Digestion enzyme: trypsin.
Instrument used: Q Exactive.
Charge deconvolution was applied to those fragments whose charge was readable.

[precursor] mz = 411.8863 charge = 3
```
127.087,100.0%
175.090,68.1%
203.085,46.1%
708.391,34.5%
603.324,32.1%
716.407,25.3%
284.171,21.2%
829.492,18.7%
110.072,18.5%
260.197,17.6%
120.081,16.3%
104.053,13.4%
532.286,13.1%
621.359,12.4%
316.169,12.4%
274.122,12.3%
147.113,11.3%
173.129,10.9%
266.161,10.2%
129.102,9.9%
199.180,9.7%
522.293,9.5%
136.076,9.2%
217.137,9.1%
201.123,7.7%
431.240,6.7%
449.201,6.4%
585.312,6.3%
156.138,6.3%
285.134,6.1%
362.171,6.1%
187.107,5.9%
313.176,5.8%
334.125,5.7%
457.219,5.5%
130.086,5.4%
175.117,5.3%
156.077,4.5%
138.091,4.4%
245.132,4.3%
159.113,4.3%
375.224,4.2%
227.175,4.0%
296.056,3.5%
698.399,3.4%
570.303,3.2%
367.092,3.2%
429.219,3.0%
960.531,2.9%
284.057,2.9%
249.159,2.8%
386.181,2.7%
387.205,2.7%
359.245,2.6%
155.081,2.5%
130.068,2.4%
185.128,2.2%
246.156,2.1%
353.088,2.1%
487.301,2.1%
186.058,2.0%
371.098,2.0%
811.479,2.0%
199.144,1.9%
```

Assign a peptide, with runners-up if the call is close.
AMAMLIATFHK [near certain]

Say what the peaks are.
mz,ion
175.090,a2
203.085,b2
603.324,y5
716.407,y6
284.171,y2
829.492,y7
110.072,imm(H)
120.081,imm(F)
104.053,imm(M)
532.286,y4
316.169,internal AML
274.122,b3
147.113,y1
266.161,y2-H2O
129.102,y1-H2O
199.180,internal LI-CO
217.137,internal ML-CO
431.240,y3
585.312,y5-H2O
285.134,internal FH
334.125,internal MAM
457.219,internal ATFH
130.086,y1-NH3
245.132,internal ML
227.175,internal LI
698.399,y6-H2O
960.531,y8
386.181,internal TFH
185.128,internal IA
811.479,y7-H2O

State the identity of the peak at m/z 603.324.
What appears at m/z 603.324 is y5, namely the last 5 residues (ATFHK), charge 1+.

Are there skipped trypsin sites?
No missed cleavages.